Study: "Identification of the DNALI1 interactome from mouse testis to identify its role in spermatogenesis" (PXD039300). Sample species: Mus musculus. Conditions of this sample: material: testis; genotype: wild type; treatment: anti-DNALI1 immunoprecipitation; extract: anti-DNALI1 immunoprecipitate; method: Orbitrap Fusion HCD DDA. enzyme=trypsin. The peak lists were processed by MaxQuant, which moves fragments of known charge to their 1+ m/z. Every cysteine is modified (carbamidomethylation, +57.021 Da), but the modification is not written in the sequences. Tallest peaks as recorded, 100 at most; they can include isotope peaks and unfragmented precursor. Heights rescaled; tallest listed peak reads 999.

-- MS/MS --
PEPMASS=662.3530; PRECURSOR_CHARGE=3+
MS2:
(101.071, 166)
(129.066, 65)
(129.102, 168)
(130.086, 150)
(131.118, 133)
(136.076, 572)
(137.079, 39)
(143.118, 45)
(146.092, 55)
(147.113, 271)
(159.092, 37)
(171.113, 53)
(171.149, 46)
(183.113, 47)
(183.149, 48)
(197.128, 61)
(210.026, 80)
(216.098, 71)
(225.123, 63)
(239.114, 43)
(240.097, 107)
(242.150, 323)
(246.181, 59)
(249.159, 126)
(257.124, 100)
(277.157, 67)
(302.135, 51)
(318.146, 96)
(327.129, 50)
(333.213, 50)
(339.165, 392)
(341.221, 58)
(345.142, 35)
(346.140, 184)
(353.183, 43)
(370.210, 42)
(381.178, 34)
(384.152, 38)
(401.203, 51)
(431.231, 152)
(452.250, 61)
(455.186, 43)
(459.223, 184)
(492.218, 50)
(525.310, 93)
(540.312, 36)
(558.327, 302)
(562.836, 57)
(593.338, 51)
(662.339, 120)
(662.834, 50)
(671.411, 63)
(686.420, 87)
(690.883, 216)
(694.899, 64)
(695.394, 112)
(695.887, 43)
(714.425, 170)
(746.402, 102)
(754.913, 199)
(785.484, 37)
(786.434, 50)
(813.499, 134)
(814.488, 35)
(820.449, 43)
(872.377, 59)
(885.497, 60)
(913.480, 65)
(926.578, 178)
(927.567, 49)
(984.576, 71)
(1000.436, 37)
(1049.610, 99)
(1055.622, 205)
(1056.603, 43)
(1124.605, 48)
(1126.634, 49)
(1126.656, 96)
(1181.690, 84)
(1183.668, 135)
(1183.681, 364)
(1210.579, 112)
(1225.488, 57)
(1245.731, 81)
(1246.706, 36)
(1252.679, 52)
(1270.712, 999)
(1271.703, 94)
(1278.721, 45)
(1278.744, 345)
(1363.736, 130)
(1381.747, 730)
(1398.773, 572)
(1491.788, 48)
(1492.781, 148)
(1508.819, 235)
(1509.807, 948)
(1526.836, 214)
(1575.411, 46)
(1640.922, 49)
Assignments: 147.11 = y1 +K; 246.18 = y2 +V; 333.21 = y3 +S; 558.33 = y6 +PGA; 714.43 = y7 +R; 813.50 = y8 +V; 926.58 = y9 +L; 1055.62 = y10 +E; 1126.66 = y11 +A; 1183.68 = y12 +G; 1270.71 = y13 +S; 1398.77 = y14 +Q; 1526.84 = y15 +Q; 346.14 = b3 +[-17.0265]-QAY; 459.22 = b4 +L; 129.10 = y1-H2O; 130.09 = y1-NH3; 540.31 = y6-H2O; 1381.75 = y14-NH3; 690.88 = y14-H2O^2; 1508.82 = y15-H2O; 1509.81 = y15-NH3; 754.91 = y15-H2O^2; 318.15 = a3; 431.23 = a4; 129.07 = int(GA); 216.10 = int(QS); 242.15 = int(LQ); 249.16 = int(YL-CO); 257.12 = int(QQ); 277.16 = int(YL); 345.14 = int(SGAE); 370.21 = int(LQQ); 101.07 = imm. Q; 136.08 = imm. Y; 137.08 = imm. Y M+1
Suggested sequence: [-17.0265]-QAYLQQSGAELVRPGASVK
Confidence: high
Modified residues: cyclisation to pyroglutamate on the N-terminus
Cleavages seen: 14 of 18
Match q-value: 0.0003
Protein match: Immunoglobulin heavy variable V1-12 (Ighv1-12, A0A0A6YXJ9)
Protein positions: 20-38
Species: Mus musculus
Neutral mass: 1984.037 Da